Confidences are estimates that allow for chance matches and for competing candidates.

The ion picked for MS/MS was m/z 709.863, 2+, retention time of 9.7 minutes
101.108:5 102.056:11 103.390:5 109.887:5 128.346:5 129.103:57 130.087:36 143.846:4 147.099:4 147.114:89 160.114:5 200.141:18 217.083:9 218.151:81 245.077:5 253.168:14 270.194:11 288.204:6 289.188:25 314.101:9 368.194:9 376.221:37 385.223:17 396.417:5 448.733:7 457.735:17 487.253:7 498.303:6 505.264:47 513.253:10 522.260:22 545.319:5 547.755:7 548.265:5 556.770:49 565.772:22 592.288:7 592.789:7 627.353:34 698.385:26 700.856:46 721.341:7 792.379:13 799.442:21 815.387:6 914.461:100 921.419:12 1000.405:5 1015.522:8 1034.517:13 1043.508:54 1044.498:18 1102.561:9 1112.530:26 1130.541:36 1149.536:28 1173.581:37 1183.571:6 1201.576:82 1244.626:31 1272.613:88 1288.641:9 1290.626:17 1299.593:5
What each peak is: y(1) +K 147.114 | y(2) +A 218.151 | y(3) +A 289.188 | y(4) +S 376.221 | y(5) +E 505.264 | y(7) +TD 721.341 | y(8) +A 792.379 | y(9) +E 921.419 | y(10) +I 1034.517 | y(11) +D 1149.536 | b(2) +IR 270.194 | b(3) +D 385.223 | b(4) +I 498.303 | b(5) +E 627.353 | b(6) +A 698.385 | b(7) +T 799.442 | b(8) +D 914.461 | b(8) 2+ 457.735 | b(9) +E 1043.508 | b(9) 2+ 522.260 | b(10) +S 1130.541 | b(10) 2+ 565.772 | b(11) +A 1201.576 | b(12) +A 1272.613 | y(1)-H2O 129.103 | y(1)-NH3 130.087 | y(2)-H2O 200.141 | y(5)-H2O 487.253 | b(2)-NH3 253.168 | b(3)-NH3 368.194 | b(8)-H2O 2+ 448.733 | b(9)-H2O 2+ 513.253 | b(10)-H2O 1112.530 | b(10)-H2O 2+ 556.770 | b(11)-H2O 1183.571 | b(11)-H2O 2+ 592.288 | a(11) 1173.581 | a(12) 1244.626 | precursor-H2O 2+ 700.856 | int(TD) 217.083 | int(DE) 245.077 | imm(K) 101.108 | imm(E) 102.056 | b(11)-H2O 2+ isotope 592.789
Best match: IRDIEATDESAAK
Chance of being right: 0.99
Elemental formula: C58H99N17O24
Protein match: Phosphohydrolase (C3Y92_14415, A0A4P6HQD4)
Residues: 35-47
Neutral mass: 1417.711 Da

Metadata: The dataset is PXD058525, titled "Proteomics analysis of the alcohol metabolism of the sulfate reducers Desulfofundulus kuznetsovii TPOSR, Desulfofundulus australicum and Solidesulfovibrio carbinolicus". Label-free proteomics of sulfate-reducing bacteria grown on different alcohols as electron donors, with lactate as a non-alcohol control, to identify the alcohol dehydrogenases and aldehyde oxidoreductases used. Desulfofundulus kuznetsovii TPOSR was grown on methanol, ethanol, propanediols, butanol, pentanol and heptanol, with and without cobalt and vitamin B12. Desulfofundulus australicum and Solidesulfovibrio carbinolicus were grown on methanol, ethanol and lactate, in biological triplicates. Digestion protease: trypsin. How were the spectra acquired? On Orbitrap Exploris 480, using HCD.